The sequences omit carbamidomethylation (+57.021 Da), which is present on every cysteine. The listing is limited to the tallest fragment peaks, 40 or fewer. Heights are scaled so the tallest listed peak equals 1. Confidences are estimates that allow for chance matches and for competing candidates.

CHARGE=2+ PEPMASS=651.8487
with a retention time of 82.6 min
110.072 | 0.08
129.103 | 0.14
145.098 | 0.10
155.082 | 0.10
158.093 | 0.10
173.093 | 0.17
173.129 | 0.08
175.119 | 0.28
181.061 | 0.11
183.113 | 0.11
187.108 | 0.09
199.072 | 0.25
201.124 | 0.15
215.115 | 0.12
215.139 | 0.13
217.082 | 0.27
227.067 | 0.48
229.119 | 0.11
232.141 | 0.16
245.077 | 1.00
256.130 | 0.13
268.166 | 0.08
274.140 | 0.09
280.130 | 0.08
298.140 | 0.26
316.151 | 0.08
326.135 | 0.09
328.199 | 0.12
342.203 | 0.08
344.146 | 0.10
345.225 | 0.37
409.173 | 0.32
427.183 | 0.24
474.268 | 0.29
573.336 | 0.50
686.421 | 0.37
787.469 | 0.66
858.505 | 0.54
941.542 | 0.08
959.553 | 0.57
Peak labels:
ion	m/z
b2+	245.077
y7+	787.469
y9+	959.553
y8+	858.505
y5+	573.336
b2-H2O+	227.067
y3+	345.225
y6+	686.421
y4+	474.268
y1+	175.119
a2+	217.082
b4-H2O+	427.183
int. TA	173.093
y2+	232.141
int. VT	201.124
int. TAT-H2O	256.130
int. TL	215.139
y3-NH3+	328.199
y2-NH3+	215.115
int. VT-H2O	183.113
int. VE	229.119
b3+	344.146
int. TA-H2O	155.082
y1-NH3+	158.093
int. TA-CO	145.098
b3-H2O+	326.135
int. TAT	274.140
a3+	316.151
int. VT-CO	173.129
y9-H2O+	941.542
int. LVE	342.203
Peptide matches:
1. EN(+0.98)VTATLVELGR: 98%
Modified residues: deamidation on N2
Matched intensity: 84%

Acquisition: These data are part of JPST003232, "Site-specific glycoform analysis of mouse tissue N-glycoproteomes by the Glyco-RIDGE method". The sample analysed here came from Mus musculus. Sample conditions: material: liver. Enzyme: trypsin. The peptides were measured on LTQ Orbitrap Velos.